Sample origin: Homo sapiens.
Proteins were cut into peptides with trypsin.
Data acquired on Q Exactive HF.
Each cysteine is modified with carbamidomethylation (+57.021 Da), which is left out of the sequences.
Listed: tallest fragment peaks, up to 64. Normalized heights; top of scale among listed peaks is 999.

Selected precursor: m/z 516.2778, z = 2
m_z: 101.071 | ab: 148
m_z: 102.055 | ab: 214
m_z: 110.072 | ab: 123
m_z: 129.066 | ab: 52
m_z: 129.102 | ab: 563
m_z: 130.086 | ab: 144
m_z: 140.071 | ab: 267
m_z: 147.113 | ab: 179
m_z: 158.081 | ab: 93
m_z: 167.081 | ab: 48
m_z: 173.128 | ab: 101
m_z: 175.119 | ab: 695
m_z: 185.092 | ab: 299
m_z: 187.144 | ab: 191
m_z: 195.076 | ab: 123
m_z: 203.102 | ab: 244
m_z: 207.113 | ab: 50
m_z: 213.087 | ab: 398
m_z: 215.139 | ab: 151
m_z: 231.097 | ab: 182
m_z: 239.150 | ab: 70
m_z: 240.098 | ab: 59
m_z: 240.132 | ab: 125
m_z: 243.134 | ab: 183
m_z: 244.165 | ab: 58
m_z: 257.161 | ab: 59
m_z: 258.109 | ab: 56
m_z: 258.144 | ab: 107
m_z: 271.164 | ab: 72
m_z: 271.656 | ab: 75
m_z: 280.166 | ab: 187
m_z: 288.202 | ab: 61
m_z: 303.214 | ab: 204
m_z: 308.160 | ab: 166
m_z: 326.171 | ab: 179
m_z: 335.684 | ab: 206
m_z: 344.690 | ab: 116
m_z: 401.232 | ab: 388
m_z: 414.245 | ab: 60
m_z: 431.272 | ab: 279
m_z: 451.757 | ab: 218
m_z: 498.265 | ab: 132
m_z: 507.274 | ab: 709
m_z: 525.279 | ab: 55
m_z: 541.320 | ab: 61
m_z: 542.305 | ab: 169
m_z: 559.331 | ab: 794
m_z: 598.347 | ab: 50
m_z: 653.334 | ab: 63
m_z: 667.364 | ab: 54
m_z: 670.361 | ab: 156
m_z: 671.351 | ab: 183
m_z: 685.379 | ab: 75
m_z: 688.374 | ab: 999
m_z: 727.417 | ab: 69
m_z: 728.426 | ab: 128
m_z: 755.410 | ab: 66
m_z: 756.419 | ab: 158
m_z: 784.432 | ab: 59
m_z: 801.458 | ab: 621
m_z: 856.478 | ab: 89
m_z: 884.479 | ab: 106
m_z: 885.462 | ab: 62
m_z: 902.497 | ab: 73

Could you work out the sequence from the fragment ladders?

Charge 2+ and m/z 516.2778 put the neutral mass of the precursor at 1030.541 Da.

y ions read from the C-terminal end; the starting point is water plus a proton (19.018):
y1 175.119: +156.101 = R
y2 303.214: +128.095 = K
y3 431.272: +128.058 = Q
y4 559.331: +128.059 = Q
y5 688.374: +129.043 = E
y6 801.458: +113.084 = L/I
y7 902.497: +101.039 = T
MH+ exceeds the last y ion by 129.05, corresponding to E

The match is the peptide ETLEQQKR. Its calculated mass is 1030.541 Da. The masses do not tell L from I, so that choice is not read from the ladders.

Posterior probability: 99%
Identified fragments: 688.374 [y5], 559.331 [y4], 507.274 [precursor-H2O++], 175.119 [y1], 801.458 [y6], 213.087 [b2-H2O], 401.232 [y6++], 431.272 [y3], 203.102 [a2], 451.757 [y7++], 102.055 [a1], 335.684 [y5-H2O++], 303.214 [y2], 187.144 [int TL-CO], 280.166 [y4++], 671.351 [y5-NH3], 243.134 [int LE], 231.097 [b2], 326.171 [b3-H2O], 542.305 [y4-NH3], 670.361 [y5-H2O], 215.139 [int TL], 101.071 [imm(Q)], 344.690 [y5++], 271.656 [y4-NH3++], 902.497 [y7], 541.320 [y4-H2O], 414.245 [y3-NH3], 784.432 [y6-NH3], 240.098 [int EQ-H2O], 257.161 [int QK], 258.109 [int EQ]